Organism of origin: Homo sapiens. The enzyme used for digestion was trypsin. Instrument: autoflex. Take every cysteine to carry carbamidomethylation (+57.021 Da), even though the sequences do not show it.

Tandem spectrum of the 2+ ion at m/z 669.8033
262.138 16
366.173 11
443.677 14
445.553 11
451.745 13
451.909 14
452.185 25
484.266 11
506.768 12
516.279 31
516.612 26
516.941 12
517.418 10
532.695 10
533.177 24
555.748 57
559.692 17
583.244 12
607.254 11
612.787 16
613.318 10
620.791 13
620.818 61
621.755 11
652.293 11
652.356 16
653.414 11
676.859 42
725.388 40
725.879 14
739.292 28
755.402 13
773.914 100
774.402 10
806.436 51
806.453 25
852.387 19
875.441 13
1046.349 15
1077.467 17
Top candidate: VEHS(ph)PGPPPVDK, 0.90
Precursor error: -7.2 ppm
Explained intensity: 29%
Bonds covered: 5 of 11
Order not fixed by the main ion series: V1-E2, P5-G6, P7-V10, D11-K12
Ion assignments:
262.138  y2
366.173  b3
533.177  b4
555.748  y10++
620.818  precursor-H3PO4++
652.356  y6
806.436  y8
1077.467  b10